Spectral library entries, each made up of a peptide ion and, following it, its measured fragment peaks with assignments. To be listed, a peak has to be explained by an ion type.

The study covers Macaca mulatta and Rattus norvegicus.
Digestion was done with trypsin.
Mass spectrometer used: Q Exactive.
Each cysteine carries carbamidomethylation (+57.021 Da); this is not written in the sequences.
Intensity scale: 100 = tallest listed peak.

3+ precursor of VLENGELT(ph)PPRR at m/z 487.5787
x:102.0552 | height:15 | ann:Imm-E
x:175.1186 | height:36 | ann:y1
x:185.1646 | height:100 | ann:a2
x:213.1593 | height:35 | ann:b2
x:263.1661 | height:50 | ann:y4^2+
x:301.1135 | height:9 | ann:internal ENG
x:304.6838 | height:9 | ann:y5-H3PO4^2+
x:351.2125 | height:8 | ann:internal PPR
x:361.2252 | height:22 | ann:y6-H3PO4^2+
x:454.2568 | height:20 | ann:y8-H3PO4^2+
x:507.3126 | height:10 | ann:y4-H2O
x:508.2977 | height:11 | ann:y4-NH3
x:511.2793 | height:31 | ann:y9-H3PO4^2+
x:525.3254 | height:83 | ann:y4
x:560.2658 | height:5 | ann:y9^2+
x:575.8001 | height:60 | ann:y10-H3PO4^2+
x:608.3590 | height:10 | ann:y5-H3PO4
x:632.3455 | height:21 | ann:y11-H3PO4^2+
Est. probability: 99%